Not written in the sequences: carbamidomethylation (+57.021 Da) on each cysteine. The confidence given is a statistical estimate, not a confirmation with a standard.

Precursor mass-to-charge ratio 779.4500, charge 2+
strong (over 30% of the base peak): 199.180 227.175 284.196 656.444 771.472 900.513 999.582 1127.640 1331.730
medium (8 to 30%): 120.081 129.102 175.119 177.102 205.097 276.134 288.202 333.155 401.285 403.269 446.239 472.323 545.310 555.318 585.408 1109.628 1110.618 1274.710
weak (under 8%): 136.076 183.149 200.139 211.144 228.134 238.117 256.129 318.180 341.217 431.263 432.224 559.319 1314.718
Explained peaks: 120.081 imm F, 175.119 y1, 177.102 internal GF-CO, 199.180 a2, 200.139 internal QV-CO, 205.097 internal GF, 227.175 b2, 228.134 internal QV, 276.134 internal FQ, 284.196 b3, 288.202 y2, 318.180 internal LGF, 333.155 internal GFQ, 401.285 y3, 403.269 a4, 431.263 b4, 432.224 internal GFQV, 446.239 internal LGFQ, 472.323 y4, 555.318 y10-H2O++, 559.319 b5, 585.408 y5, 656.444 y6, 771.472 y7, 900.513 y8, 999.582 y9, 1109.628 y10-H2O, 1110.618 y10-NH3, 1127.640 y10, 1274.710 y11, 1331.730 y12
Top hit: ILGFQVEDALALIR
ID confidence: 0.99
Modified residues: none
Formula: C72H120N18O20
Error: -4.6 ppm
Observed mass: 1556.885 Da
Order not shown by the fragments: none

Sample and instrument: Sample: Homo sapiens. Tandem mass spectra were obtained by HCD.